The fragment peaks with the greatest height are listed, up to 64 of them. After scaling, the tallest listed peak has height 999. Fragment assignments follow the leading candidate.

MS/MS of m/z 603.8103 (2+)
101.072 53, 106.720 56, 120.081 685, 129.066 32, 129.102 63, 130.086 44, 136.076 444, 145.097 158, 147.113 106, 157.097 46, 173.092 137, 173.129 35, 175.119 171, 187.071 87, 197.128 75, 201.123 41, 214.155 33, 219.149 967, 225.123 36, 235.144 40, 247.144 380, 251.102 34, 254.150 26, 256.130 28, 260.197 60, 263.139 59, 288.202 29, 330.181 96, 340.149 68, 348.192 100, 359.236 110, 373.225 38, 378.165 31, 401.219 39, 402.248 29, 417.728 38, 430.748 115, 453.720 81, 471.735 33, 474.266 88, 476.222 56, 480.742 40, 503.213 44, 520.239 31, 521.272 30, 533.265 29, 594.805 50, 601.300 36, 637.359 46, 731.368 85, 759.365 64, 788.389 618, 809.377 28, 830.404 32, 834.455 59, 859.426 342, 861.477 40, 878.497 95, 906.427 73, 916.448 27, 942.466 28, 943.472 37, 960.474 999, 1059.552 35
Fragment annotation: 175.119: y1, 288.202: y2, 359.236: y3, 474.266: y4, 731.368: y6, 788.389: y7, 859.426: y8, 960.474: y9, 480.742: y9++, 1059.552: y10, 247.144: b2, 348.192: b3, 942.466: y9-H2O, 471.735: y9-H2O++, 521.272: y10-H2O++, 330.181: b3-H2O, 401.219: b4-H2O, 219.149: a2, 594.805: p-H2O++, 129.066: internal AG, 145.097: internal TA-CO, 173.092: internal TA, 173.129: internal VT-CO, 187.071: internal GE, 201.123: internal VT, 101.072: imm Q, 120.081: imm F
Top hit: FVTAGEQDALR [0.99]
Modifications: none
Chemical formula: C52H83N15O18
Calculated monoisotopic mass: 1205.6041 Da
Share of listed intensity explained: 71%
Bond coverage: 9 of 10
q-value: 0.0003
Precursor neutral mass: 1205.606 Da
Residues whose order the peaks leave open: E6-Q7

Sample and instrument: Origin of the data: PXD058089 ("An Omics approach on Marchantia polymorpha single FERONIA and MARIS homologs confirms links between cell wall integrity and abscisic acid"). Sample: Marchantia polymorpha. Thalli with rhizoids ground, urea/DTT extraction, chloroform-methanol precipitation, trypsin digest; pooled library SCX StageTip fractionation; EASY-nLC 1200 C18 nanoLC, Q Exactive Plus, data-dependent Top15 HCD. Sample details: run type: fraction series; material: thallus with rhizoids; pooled conditions: Tak-1, Tak-2, Mpfer-1, Mpmri-1; extract: strong cation exchange fractionation; fraction: SCX fraction 5. The protease used was trypsin. Instrument: Q Exactive Plus, HCD.